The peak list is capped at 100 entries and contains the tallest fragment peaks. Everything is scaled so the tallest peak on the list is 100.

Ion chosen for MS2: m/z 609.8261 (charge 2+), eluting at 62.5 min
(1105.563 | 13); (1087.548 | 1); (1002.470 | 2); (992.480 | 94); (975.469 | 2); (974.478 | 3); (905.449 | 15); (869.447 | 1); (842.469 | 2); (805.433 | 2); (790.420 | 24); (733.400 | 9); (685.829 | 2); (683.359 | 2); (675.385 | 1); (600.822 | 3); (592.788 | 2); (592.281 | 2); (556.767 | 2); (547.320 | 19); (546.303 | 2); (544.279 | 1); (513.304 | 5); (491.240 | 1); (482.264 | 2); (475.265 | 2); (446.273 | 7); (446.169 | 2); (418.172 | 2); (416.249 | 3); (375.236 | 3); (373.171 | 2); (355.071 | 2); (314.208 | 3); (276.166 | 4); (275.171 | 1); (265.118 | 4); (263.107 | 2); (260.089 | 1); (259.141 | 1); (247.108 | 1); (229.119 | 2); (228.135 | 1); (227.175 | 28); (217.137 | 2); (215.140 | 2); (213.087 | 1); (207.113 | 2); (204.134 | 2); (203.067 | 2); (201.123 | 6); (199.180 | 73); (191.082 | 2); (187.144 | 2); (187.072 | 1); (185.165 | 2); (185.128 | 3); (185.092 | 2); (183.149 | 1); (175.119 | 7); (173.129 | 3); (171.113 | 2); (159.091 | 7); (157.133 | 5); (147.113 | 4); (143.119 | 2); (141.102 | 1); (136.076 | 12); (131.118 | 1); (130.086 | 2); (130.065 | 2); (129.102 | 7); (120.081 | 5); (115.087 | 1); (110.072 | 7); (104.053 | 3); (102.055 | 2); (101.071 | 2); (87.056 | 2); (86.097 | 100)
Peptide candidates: {"ILSDGWTAVTR": 0.99}
PTMs: none
Share of listed intensity explained: 77%
Backbone bonds with an ion: 10 of 10
Measured neutral mass: 1217.638 Da
Order not shown by the fragments: none
Fragment annotation:
  175.119 y1 +R
  276.166 y2 +T
  375.236 y3 +V
  446.273 y4 +A
  547.320 y5 +T
  733.400 y6 +W
  790.420 y7 +G
  905.449 y8 +D
  992.480 y9 +S
  1105.563 y10 +L
  227.175 b2 +IL
  314.208 b3 +S
  259.141 y2-NH3
  974.478 y9-H2O
  1087.548 y10-H2O
  544.279 y10-H2O^2
  199.180 a2
  600.822 p-H2O^2
  143.119 int AV-CO
  171.113 int AV
  173.129 int LS-CO
  201.123 int LS
  203.067 int SD
  260.089 int SDG
  373.171 int LSDG
  446.169 int SDGW
  86.097 Imm-L/I
  159.091 Imm-W

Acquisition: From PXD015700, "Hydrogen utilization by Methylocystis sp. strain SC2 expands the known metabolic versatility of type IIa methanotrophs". In terms of species, the sample is from Methylocystis hydrogenophila. Sample details: strain: SC2; material: cells. Protease used: trypsin. Mass spectrometer used: Q Exactive.